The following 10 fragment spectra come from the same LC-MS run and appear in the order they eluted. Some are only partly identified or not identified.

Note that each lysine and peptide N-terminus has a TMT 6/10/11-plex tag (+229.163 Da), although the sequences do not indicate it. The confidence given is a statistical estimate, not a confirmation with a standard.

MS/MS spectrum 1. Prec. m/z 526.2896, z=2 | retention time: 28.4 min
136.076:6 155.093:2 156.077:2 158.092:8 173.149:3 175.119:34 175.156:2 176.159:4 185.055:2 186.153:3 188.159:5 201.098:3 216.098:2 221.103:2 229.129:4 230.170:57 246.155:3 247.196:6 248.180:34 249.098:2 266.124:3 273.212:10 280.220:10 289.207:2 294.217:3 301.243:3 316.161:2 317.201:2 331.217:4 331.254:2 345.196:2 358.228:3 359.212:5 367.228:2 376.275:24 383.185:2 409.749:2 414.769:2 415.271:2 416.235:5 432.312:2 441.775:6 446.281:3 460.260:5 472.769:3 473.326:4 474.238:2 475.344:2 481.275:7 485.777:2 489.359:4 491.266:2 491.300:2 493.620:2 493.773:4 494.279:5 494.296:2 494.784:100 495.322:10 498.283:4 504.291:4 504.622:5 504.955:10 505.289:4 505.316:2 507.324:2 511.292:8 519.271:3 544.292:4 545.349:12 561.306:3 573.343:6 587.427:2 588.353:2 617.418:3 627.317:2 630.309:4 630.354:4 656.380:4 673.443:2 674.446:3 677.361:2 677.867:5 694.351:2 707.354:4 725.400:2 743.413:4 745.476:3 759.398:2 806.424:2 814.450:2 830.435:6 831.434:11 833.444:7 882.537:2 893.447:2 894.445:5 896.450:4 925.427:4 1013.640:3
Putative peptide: QGEYVAR, probability 0.40
Identified fragments: 136.076 (imm(Y)); 158.092 (y1-17); 175.119 (y1); 229.129 (y2-17); 230.170 (tag ion); 246.155 (y2); 358.228 (b1); 544.292 (b3); 694.351 (y6); 707.354 (b4); 806.424 (b5)

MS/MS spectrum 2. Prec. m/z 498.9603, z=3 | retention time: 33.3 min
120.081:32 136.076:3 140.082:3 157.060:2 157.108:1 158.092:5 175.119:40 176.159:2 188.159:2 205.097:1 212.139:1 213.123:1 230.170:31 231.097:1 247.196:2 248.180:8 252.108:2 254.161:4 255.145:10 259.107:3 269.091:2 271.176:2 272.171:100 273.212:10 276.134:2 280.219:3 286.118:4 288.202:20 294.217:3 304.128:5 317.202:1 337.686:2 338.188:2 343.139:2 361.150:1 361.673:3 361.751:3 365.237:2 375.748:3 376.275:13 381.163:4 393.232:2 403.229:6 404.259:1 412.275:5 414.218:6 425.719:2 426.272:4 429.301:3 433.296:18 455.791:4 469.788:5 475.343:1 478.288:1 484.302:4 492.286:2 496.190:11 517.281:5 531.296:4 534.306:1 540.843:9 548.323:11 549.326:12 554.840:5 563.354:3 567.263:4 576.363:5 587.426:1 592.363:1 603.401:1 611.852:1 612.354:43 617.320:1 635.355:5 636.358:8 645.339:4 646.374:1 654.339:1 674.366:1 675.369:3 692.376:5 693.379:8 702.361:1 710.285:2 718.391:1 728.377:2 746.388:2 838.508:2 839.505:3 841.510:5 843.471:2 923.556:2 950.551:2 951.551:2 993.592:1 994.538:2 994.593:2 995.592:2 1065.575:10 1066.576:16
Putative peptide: KYTSGLDPR, probability 0.90
Identified fragments: 136.076 (imm(Y)); 157.108 (y1-18); 158.092 (y1-17); 175.119 (y1); 230.170 (tag ion); 254.161 (y2-18); 255.145 (y2-17); 272.171 (y2); 294.217 (b1^2+); 375.748 (b2^2+); 426.272 (b3^2+); 469.788 (b4^2+); 554.840 (b6^2+); 587.426 (b1); 612.354 (b7^2+); 995.592 (b5)

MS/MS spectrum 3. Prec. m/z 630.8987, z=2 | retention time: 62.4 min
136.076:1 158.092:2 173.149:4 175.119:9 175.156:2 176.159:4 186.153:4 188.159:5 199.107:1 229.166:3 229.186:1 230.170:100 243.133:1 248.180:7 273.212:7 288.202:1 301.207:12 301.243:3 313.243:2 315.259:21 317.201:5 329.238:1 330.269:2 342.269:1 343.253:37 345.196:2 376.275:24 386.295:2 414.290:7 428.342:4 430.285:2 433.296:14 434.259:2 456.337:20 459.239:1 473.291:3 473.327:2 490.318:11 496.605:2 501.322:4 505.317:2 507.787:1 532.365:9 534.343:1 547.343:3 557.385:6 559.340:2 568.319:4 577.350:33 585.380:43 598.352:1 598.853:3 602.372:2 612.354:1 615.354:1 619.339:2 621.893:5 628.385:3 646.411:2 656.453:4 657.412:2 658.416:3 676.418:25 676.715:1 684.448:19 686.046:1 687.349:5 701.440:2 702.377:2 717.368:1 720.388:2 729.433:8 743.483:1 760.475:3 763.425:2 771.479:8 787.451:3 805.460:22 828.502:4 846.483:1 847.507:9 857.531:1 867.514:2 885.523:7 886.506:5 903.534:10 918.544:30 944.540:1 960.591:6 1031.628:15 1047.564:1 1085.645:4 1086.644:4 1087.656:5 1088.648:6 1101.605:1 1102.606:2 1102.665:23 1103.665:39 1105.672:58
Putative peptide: LLEVSNK, probability 0.95
Identified fragments: 230.170 (tag ion); 243.133 (internal LE); 315.259 (a1); 343.253 (b1); 376.275 (y1); 428.342 (a2); 456.337 (b2); 473.291 (y2-17); 490.318 (y2); 557.385 (a3); 559.340 (y3-18); 577.350 (y3); 585.380 (b3); 621.893 (p-18^2+); 656.453 (a4); 676.418 (y4); 684.448 (b4); 743.483 (a5); 771.479 (b5); 787.451 (y5-18); 805.460 (y5); 857.531 (a6); 867.514 (b6-18); 885.523 (b6); 918.544 (y6)

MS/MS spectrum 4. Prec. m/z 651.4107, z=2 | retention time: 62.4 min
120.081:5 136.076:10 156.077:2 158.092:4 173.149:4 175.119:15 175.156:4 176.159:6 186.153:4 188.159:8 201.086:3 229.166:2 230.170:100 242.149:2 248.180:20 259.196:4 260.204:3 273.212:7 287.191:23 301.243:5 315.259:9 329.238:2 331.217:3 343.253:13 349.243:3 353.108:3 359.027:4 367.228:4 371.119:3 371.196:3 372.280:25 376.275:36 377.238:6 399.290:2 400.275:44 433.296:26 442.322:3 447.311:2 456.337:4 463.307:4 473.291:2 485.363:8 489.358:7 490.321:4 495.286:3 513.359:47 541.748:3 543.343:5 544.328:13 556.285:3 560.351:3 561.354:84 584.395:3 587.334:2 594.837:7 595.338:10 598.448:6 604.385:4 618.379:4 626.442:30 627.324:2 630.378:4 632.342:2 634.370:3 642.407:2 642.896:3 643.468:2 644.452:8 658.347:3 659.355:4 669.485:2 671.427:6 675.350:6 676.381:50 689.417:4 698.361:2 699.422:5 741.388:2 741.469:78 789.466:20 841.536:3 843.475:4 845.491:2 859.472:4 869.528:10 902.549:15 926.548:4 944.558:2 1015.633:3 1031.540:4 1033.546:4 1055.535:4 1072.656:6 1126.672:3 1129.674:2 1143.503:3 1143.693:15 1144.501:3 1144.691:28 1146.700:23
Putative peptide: IGLLDNAK, probability 0.95
Identified fragments: 230.170 (tag ion); 315.259 (a1); 343.253 (b1); 372.280 (a2); 376.275 (y1); 400.275 (b2); 447.311 (y2); 485.363 (a3); 513.359 (b3); 543.343 (y3-18); 544.328 (y3-17); 561.354 (y3); 598.448 (a4); 626.442 (b4); 642.407 (p-18^2+); 642.896 (p-17^2+); 659.355 (y4-17); 676.381 (y4); 741.469 (b5); 789.466 (y5); 902.549 (y6); 926.548 (b7)

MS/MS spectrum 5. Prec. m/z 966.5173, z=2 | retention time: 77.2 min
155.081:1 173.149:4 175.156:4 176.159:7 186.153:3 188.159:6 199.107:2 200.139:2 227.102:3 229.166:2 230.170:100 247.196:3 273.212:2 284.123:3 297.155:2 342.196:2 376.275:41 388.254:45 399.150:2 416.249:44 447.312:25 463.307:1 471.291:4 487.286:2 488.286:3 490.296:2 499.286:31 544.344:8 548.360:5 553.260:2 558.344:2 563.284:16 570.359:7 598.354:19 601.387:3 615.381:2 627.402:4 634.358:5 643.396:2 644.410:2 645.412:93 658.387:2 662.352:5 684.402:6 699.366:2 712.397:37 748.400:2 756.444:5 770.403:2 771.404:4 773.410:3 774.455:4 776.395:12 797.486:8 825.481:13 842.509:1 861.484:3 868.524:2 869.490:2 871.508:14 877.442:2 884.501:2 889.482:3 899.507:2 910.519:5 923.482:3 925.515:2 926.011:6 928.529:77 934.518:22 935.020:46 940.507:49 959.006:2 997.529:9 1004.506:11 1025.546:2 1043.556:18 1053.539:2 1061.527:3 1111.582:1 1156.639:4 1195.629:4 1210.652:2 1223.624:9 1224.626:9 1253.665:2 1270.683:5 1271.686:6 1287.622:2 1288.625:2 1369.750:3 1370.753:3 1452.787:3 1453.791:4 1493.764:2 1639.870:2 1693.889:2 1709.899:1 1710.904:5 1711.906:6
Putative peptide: WM(ox)VNIDGPEPTAK, probability 0.99
Identified fragments: 155.081 (internal GP); 199.107 (internal PT); 227.102 (internal PE); 230.170 (tag ion); 284.123 (internal GPE); 376.275 (y1); 388.254 (a1); 399.150 (internal DGPE); 416.249 (b1); 447.312 (y2); 499.286 (b2-64); 548.360 (y3); 563.284 (b2); 598.354 (b3-64); 627.402 (y4-18); 634.358 (a3); 645.412 (y4); 662.352 (b3); 712.397 (b4-64); 748.400 (a4); 756.444 (y5-18); 774.455 (y5); 776.395 (b4); 825.481 (b5-64); 861.484 (a5); 871.508 (y6); 889.482 (b5); 910.519 (y7-18); 928.529 (y7); 934.518 (p-64^2+); 935.020 (p-64^2+ isotope); 940.507 (b6-64); 997.529 (b7-64); 1004.506 (b6); 1025.546 (y8-18); 1043.556 (y8); 1061.527 (b7); 1156.639 (y9); 1223.624 (b9-64); 1224.626 (b9-64 isotope); 1253.665 (y10-17); 1270.683 (y10); 1271.686 (y10 isotope); 1287.622 (b9); 1288.625 (b9 isotope); 1369.750 (y11); 1370.753 (y11 isotope); 1452.787 (y12-64); 1453.791 (y12-64 isotope)

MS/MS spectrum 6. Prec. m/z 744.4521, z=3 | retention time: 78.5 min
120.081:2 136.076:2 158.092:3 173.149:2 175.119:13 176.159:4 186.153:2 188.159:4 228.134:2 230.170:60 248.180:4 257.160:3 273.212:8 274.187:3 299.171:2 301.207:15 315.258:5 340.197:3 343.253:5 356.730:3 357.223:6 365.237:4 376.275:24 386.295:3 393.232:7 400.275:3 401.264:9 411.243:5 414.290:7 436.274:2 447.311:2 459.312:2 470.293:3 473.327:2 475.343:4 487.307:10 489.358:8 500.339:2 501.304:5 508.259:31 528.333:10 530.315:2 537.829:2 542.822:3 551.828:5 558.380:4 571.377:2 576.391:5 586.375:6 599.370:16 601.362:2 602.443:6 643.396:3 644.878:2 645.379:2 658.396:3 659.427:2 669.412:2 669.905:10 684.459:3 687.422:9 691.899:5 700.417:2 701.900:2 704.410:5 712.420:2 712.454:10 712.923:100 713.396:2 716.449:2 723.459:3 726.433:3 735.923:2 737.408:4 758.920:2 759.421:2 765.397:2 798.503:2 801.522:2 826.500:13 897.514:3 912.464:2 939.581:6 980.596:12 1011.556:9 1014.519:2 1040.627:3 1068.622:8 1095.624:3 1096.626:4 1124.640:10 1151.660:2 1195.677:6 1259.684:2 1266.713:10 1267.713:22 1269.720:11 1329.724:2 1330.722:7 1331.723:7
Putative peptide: KVDAETVSNNLLIK, probability 0.90
Identified fragments: 230.170 (tag ion); 376.275 (y1); 401.264 (b3^2+); 489.358 (y2); 501.304 (b5^2+); 542.822 (b6-18^2+); 551.828 (b6^2+); 601.362 (b7^2+); 602.443 (y3); 644.878 (b8^2+); 645.379 (b8^2+ isotope); 701.900 (b9^2+); 758.920 (b10^2+); 759.421 (b10^2+ isotope); 801.522 (b3)

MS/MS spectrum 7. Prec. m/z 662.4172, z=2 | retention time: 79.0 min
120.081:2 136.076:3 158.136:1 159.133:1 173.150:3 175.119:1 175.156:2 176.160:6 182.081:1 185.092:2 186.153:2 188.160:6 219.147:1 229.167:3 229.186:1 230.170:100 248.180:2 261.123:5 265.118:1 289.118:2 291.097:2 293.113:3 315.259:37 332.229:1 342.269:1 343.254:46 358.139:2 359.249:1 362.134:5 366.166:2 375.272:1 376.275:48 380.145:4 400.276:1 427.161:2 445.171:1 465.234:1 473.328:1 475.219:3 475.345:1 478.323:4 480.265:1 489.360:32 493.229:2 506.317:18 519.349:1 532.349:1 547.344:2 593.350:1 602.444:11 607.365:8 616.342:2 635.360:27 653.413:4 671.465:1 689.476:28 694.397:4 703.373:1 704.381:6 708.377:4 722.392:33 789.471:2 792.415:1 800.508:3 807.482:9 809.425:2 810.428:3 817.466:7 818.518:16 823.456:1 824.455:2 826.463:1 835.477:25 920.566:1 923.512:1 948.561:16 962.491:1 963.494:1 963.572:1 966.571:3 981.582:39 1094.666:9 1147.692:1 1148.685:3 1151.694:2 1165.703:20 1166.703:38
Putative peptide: LYDTLLK, probability 0.30 / LYDTLIK, probability 0.30
Mass alone cannot separate the I and L versions.
Identified fragments (first sequence): 136.076 (imm(Y)); 230.170 (tag ion); 315.259 (a1); 343.254 (b1); 359.249 (y1-17); 362.134 (internal YDT-18); 376.275 (y1); 380.145 (internal YDT); 478.323 (a2); 489.360 (y2); 493.229 (internal YDTL); 506.317 (b2); 593.350 (a3); 602.444 (y3); 653.413 (p-18^2+); 694.397 (a4); 704.381 (b4-18); 722.392 (b4); 800.508 (y5-18); 807.482 (a5); 817.466 (b5-18); 818.518 (y5); 835.477 (b5); 920.566 (a6); 948.561 (b6); 963.572 (y6-18); 981.582 (y6)
Probable co-eluting peptide: SYLDTLVGTTSPAATTR [z=3] - 175.119 (y1); 480.265 (b2); 616.342 (y6); 703.373 (y7); 708.377 (b4); 809.425 (b5); 962.491 (y10)

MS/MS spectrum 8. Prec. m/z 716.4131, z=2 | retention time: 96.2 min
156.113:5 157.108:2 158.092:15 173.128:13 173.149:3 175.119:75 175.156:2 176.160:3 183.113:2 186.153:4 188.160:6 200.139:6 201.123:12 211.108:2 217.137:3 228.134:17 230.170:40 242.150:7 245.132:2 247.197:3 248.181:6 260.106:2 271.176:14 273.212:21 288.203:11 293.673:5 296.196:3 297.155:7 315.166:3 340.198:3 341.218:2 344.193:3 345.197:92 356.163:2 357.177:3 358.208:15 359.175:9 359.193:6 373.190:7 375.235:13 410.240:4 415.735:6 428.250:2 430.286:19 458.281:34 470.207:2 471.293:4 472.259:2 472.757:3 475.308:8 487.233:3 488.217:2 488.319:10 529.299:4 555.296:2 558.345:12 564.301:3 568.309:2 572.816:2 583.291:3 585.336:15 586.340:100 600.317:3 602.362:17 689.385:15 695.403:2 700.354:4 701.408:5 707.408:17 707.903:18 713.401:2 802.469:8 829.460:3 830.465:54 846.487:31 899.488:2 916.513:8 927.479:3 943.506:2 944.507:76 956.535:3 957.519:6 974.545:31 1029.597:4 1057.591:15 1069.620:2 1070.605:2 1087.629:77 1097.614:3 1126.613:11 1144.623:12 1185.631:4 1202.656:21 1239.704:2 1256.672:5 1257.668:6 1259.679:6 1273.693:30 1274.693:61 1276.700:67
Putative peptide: DLQMINISLR, probability 0.99
Identified fragments: 157.108 (y1-18); 158.092 (y1-17); 173.128 (internal IS-28); 175.119 (y1); 183.113 (internal IS-18); 200.139 (internal IN-28); 201.123 (internal IS); 217.137 (internal MI-28); 228.134 (internal IN); 230.170 (tag ion); 242.150 (internal LQ); 245.132 (internal MI); 260.106 (internal QM); 271.176 (y2-17); 288.203 (y2); 297.155 (internal NIS-18); 315.166 (internal NIS); 341.218 (internal INI); 345.197 (b1); 358.208 (y3-17); 359.175 (internal MIN); 373.190 (internal LQM); 375.235 (y3); 428.250 (internal INIS); 430.286 (a2); 458.281 (b2); 471.293 (y4-17); 472.259 (internal MINI); 487.233 (internal QMIN); 488.319 (y4); 558.345 (a3); 585.336 (y5-17); 586.340 (b3); 602.362 (y5); 700.354 (b4-17); 707.408 (p-18^2+); 707.903 (p-17^2+); 802.469 (a5); 829.460 (y7-17); 830.465 (b5); 846.487 (y7); 916.513 (a6); 927.479 (b6-17); 944.507 (b6); 956.535 (y8-18); 957.519 (y8-17); 974.545 (y8); 1029.597 (a7); 1057.591 (b7); 1069.620 (y9-18); 1070.605 (y9-17); 1087.629 (y9); 1126.613 (b8-18); 1144.623 (b8); 1239.704 (b9-18)

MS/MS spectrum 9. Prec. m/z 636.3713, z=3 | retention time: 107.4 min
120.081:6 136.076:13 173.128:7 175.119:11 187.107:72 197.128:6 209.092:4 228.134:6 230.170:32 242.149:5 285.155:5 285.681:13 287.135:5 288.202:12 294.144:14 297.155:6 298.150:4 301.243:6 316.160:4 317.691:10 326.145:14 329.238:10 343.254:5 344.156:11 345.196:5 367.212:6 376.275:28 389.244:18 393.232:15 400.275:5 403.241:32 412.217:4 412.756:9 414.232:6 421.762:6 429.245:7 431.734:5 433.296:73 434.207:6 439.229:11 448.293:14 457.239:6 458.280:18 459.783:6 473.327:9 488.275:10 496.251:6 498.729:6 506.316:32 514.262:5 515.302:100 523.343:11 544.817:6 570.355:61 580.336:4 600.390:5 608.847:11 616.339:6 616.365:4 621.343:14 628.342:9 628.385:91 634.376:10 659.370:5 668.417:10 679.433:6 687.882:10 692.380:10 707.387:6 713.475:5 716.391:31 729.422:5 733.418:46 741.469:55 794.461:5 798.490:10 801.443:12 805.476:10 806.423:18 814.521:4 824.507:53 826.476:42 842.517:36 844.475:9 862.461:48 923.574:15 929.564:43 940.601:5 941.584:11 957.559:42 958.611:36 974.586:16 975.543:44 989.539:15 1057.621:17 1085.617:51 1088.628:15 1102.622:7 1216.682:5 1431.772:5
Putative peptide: VELPHLYPLLEQAR, probability 0.85
Identified fragments: 136.076 (imm(Y)); 175.119 (y1); 230.170 (tag ion); 301.243 (a1); 329.238 (b1); 403.241 (b5^2+); 458.280 (b2); 459.783 (b6^2+); 616.339 (y5); 668.417 (b4); 729.422 (y6); 805.476 (b5); 826.476 (y7); 989.539 (y8); 1102.622 (y9)

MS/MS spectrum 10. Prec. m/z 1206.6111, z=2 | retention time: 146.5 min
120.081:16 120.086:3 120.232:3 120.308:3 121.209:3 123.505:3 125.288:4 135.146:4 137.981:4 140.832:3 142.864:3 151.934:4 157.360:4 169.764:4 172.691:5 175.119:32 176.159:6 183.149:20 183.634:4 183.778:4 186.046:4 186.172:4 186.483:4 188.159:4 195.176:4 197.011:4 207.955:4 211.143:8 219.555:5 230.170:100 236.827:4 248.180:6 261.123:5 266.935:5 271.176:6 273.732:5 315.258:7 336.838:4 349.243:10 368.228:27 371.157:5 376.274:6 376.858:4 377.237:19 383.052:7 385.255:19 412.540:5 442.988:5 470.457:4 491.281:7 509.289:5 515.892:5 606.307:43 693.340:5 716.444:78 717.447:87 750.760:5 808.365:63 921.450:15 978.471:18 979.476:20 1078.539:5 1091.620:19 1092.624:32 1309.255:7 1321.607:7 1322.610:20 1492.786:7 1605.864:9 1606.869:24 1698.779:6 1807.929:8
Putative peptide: FNDSDIGVEDFLDAFLPIR, probability 0.95
Identified fragments: 120.081 (imm(F)); 175.119 (y1); 183.149 (internal LP-28); 211.143 (internal LP); 230.170 (tag ion); 271.176 (y2-17); 349.243 (a1); 368.228 (y3-17); 377.237 (b1); 385.255 (y3); 491.281 (b2); 606.307 (b3); 693.340 (b4); 716.444 (y6); 808.365 (b5); 921.450 (b6); 978.471 (b7); 979.476 (b7 isotope); 1091.620 (y9); 1321.607 (b10)

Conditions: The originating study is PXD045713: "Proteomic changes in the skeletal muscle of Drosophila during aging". Taxonomy: Drosophila melanogaster. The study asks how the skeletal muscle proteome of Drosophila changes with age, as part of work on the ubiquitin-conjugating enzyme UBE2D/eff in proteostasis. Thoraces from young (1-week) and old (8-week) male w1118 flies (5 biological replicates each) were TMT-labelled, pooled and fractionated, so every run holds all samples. Conditions of this sample: run type: fraction series; strain: w1118; material: thorax (skeletal muscle), male; mixed conditions: age 1 week and 8 weeks; fraction: 1. The protease here was trypsin. The mass spectrometer used was Orbitrap Fusion, with HCD as the fragmentation method.